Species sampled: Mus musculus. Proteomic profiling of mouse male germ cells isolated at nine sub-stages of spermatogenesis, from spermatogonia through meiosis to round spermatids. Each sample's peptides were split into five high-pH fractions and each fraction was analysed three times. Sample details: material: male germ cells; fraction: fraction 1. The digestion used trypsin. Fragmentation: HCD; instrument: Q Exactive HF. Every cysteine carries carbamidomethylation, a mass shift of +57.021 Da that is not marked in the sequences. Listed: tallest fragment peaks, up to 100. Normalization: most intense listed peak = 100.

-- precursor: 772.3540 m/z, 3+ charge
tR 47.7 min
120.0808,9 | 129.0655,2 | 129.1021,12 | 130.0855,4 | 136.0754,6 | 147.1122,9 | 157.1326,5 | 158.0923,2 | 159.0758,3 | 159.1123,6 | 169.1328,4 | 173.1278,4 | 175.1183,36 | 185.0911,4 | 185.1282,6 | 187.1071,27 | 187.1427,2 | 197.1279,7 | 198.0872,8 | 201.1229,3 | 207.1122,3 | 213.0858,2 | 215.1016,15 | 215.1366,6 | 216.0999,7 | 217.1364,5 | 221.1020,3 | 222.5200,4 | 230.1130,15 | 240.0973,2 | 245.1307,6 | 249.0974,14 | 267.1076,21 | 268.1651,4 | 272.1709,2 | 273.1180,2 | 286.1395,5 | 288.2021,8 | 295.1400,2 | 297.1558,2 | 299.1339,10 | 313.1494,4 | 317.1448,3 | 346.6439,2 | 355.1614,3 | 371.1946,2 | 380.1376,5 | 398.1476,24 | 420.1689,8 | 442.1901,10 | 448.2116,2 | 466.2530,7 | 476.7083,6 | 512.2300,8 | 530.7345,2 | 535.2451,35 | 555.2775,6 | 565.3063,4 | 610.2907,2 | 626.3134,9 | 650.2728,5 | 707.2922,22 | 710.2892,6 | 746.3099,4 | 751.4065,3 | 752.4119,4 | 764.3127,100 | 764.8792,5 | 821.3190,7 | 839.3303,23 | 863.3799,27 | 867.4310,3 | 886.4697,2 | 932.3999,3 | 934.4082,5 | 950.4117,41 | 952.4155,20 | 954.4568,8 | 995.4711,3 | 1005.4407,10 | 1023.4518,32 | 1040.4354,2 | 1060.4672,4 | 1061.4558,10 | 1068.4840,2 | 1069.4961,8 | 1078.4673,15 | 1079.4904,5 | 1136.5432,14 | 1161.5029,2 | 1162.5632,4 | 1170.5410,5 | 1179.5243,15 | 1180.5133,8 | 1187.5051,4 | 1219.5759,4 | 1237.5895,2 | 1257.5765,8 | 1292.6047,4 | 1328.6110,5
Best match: EHMPSQELALTQSVGGDSSADR
ID confidence: 99%
Formula: C93H151N29O38S
Theoretical neutral mass: 2314.0496 Da
Mass error: -4.0 ppm
Explained intensity: 76%
Backbone bonds with an ion: 16 of 21
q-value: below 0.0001
Organism: Mus musculus
Stretches of unproven order: E1-H2, P4-Q6, S19-D21
Peak annotations: 157.1326 int LA-28 | 158.0923 y1-17 | 159.0758 int SA | 159.1123 int SV-28 | 175.1183 y1 | 185.0911 int PS | 185.1282 int LA | 187.1071 int SV | 187.1427 int LT-28 | 197.1279 int LT-18 | 215.1366 int LT | 216.0999 y4-17^2 | 230.1130 int TQ | 249.0974 b2-18 | 267.1076 b2 | 273.1180 y2-17 | 295.1400 int PSQ-18 | 299.1339 int TQS-18 | 313.1494 int PSQ | 317.1448 int TQS | 346.6439 b6-18^2 | 380.1376 b3-18 | 398.1476 b3 | 420.1689 b7^2 | 442.1901 int PSQE | 448.2116 y4 | 476.7083 b8^2 | 512.2300 b9^2 | 530.7345 y11-18^2 | 535.2451 y5 | 555.2775 int PSQEL | 610.2907 b11-18^2 | 626.3134 int PSQELA | 650.2728 y6 | 707.2922 y7 | 710.2892 b6 | 746.3099 y8-18 | 764.3127 y8 | 821.3190 b7-18 | 839.3303 b7 | 863.3799 y9 | 932.3999 y10-18 | 934.4082 b8-18 | 950.4117 y10 | 952.4155 b8 | 1005.4407 b9-18 | 1023.4518 b9 | 1060.4672 y11-18 | 1061.4558 y11-17 | 1078.4673 y11 | 1136.5432 b10 | 1161.5029 y12-18 | 1179.5243 y12 | 1219.5759 b11-18 | 1237.5895 b11 | 1292.6047 y13